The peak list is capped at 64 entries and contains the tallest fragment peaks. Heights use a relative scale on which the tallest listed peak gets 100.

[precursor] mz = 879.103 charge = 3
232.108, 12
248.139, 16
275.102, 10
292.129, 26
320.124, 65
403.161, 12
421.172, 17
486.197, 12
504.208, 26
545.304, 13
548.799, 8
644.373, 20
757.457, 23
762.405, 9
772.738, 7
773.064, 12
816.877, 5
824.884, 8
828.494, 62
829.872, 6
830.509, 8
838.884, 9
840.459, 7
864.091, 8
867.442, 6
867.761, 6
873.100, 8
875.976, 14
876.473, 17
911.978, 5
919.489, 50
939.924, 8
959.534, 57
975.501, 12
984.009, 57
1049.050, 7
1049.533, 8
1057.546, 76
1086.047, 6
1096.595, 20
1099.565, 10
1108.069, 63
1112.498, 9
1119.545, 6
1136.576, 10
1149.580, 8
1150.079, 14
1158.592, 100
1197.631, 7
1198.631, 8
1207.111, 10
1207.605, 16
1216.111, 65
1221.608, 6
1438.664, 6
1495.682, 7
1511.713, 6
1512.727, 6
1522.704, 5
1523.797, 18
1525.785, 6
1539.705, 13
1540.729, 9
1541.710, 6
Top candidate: (+57.02)-FDTTFESARPTQTHMALVQLER
ID confidence: 0.85
Other possibilities: none in contention
Formula: C114H179N33O37S
Theoretical neutral mass: 2634.2860 Da
Explained intensity: 83%
Bonds covered: 16 of 21
Protein match: NAD-dependent protein deacylase sirtuin-6 (SIRT6, Q8N6T7)
Residues whose order the peaks leave open: P10-Q12, Q19-R22
Assignments:
a(2): 292.129
b(2): 320.124
b(3)-H2O: 403.161
b(3): 421.172
b(4)-H2O: 504.208
y(4): 545.304
y(9)²⁺: 548.799
y(5): 644.373
y(6): 757.457
y(13)²⁺: 762.405
y(7): 828.494
b(14)²⁺: 838.884
y(14)²⁺: 840.459
p-H2O³⁺: 873.100
y(15)²⁺: 875.976
y(15)²⁺ isotope: 876.473
y(16)²⁺: 919.489
b(16)²⁺: 939.924
y(8): 959.534
y(17)-NH3²⁺: 975.501
y(17)²⁺: 984.009
y(18)²⁺: 1057.546
y(9): 1096.595
y(19)-NH3²⁺: 1099.565
y(19)²⁺: 1108.069
b(9): 1112.498
y(20)-H2O²⁺: 1149.580
y(20)-NH3²⁺: 1150.079
y(20)²⁺: 1158.592
y(10): 1197.631
y(10) isotope: 1198.631
y(21)-H2O²⁺: 1207.111
y(21)-H2O²⁺ isotope: 1207.605
y(21)²⁺: 1216.111
b(12): 1438.664
a(13): 1511.713
a(13) isotope: 1512.727
y(13): 1523.797
b(13): 1539.705

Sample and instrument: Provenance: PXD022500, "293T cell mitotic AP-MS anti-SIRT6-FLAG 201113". Sample species: Homo sapiens. Recorded for this sample: strain: HEK293T; material: cells; treatment: paclitaxel (mitotic arrest); time: mitosis; medium: DMEM with 10% fetal bovine serum; extract: anti-FLAG immunoprecipitation, in-gel digest. Digestion protease: trypsin. How were the spectra acquired? On Q Exactive HF, using HCD.